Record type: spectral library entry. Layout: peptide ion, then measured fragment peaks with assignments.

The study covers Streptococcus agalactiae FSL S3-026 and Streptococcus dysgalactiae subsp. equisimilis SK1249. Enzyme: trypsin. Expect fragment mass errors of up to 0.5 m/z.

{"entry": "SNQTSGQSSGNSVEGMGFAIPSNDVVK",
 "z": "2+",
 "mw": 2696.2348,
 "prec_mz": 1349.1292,
 "ions": {"414.23": [17, "b4-NH3"],"485.16": 17,"513.29": 16,"595.28": 26,"612.28": 25,"740.41": [21, "y7-H2O"],"741.39": [22, "y7-NH3"],"758.37": [999, "y7"],"759.37": [358, "y7 iso1"],"760.44": 66,"859.42": 18,"871.57": [114, "y8"],"872.49": [78, "y8 iso1"],"873.60": 26,"942.51": [90, "y9"],"943.56": [51, "y9 iso1"],"1089.59": [31, "y10"],"1090.92": 27,"1101.57": 16,"1133.96": 33,"1134.62": 22,"1146.60": [186, "y11"],"1147.70": [92, "y11 iso1"],"1148.72": 21,"1175.77": 18,"1199.32": 23,"1200.68": 23,"1217.51": [37, "b13-NH3"],"1218.57": [16, "b13-NH3 iso1"],"1219.41": 18,"1234.53": [22, "b13"],"1249.01": 33,"1269.07": 23,"1277.02": 19,"1279.73": 19,"1294.46": 17,"1309.13": 18,"1316.96": 21,"1328.59": 35,"1331.23": 47,"1332.16": 40,"1333.18": 51,"1334.74": [91, "y13"],"1335.77": [69, "y13 iso1"],"1336.69": 47,"1337.54": 15,"1420.57": [19, "b15"],"1463.76": [66, "y14"],"1464.70": [61, "y14 iso1"],"1465.83": 39,"1518.36": 23,"1533.71": [30, "b16-H2O"],"1534.71": 68,"1535.59": 34,"1536.43": 17,"1551.57": [46, "b16"],"1552.55": [32, "b16 iso1"],"1553.68": 17,"1562.69": [21, "y15"],"1563.89": [25, "y15 iso1"],"1564.71": 29,"1610.66": 18,"1649.69": 22,"1650.82": 32,"1651.84": 21,"1737.75": [21, "b18-H2O"],"1738.63": [28, "b18-NH3"],"1739.71": [20, "b18-NH3 iso1"],"1755.66": [36, "b18"],"1756.75": [45, "b18 iso1"],"1809.62": [41, "b19-NH3"],"1810.64": [26, "b19-NH3 iso1"],"1811.57": 16,"1820.76": 51,"1821.91": 43,"1822.84": 35,"1826.74": [59, "b19"],"1827.72": [38, "b19 iso1"],"1828.67": 23,"1887.75": 26,"1903.74": 30,"1904.74": 54,"1905.76": 52,"1906.74": 31,"1907.76": 38,"1908.82": 21,"1909.92": 27,"1921.80": [130, "b20-H2O"],"1922.76": [246, "b20-NH3"],"1923.75": [195, "b20-NH3 iso1"],"1924.84": 73,"1925.63": 26,"1939.79": [428, "b20"],"1940.73": [355, "b20 iso1"],"1941.80": 225,"1942.83": 54,"1943.89": 21,"1994.98": [48, "y20"],"1995.94": [45, "y20 iso1"],"1998.00": 16}}
Confidence: 99%

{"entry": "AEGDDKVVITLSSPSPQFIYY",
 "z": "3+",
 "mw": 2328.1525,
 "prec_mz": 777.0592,
 "ions": {"345.12": [235, "y2"],"346.17": 45,"464.50": 33,"514.79": 41,"562.50": 42,"571.45": 79,"605.69": 45,"615.05": [115, "b12++"],"640.62": 79,"642.13": 33,"649.60": [204, "b13-H2O++"],"650.45": 33,"658.54": [146, "b13++"],"659.38": 48,"662.23": 67,"662.84": 65,"663.48": 43,"695.50": 30,"696.60": 44,"697.92": [93, "b14-H2O++"],"698.84": 42,"699.63": 66,"704.29": 43,"705.19": 75,"710.97": 95,"717.06": 556,"718.35": 34,"719.56": 28,"732.14": 30,"733.38": [40, "y5"],"734.63": 40,"735.46": 31,"737.85": 28,"740.63": 36,"741.72": 48,"742.92": 42,"743.93": 69,"745.10": 35,"746.06": 36,"747.23": 38,"748.51": 42,"749.36": 49,"750.67": 55,"753.08": 34,"754.56": 40,"755.37": 56,"756.34": 63,"757.15": 86,"758.29": 112,"759.28": 117,"760.17": 164,"761.07": 89,"762.07": 136,"762.74": 37,"763.35": 89,"764.10": 92,"765.12": 208,"766.05": 194,"767.05": 183,"767.87": 42,"804.17": 30,"812.69": 41,"814.39": [38, "b8"],"833.29": 63,"834.31": 42,"878.17": 34,"886.72": 39,"902.32": 28,"936.75": 64,"937.67": 39,"959.78": 38,"964.74": 38,"967.64": 32,"975.26": 72,"976.41": 29,"983.84": 57,"984.48": 74,"993.26": [999, "b19++"],"994.15": 481,"995.09": 50,"1006.72": 32,"1007.73": 52,"1014.44": [121, "y8"],"1015.51": [88, "y8 iso1"],"1017.37": 28,"1045.75": 44,"1046.61": 45,"1048.79": 38,"1049.63": 34,"1050.91": 43,"1051.87": 40,"1052.81": 45,"1054.60": 28,"1074.85": [269, "b20++"],"1075.76": 116,"1101.56": [49, "y9"],"1152.72": 30,"1189.50": 39,"1402.67": [35, "y12"],"1403.73": [33, "y12 iso1"]}}
Confidence: 99%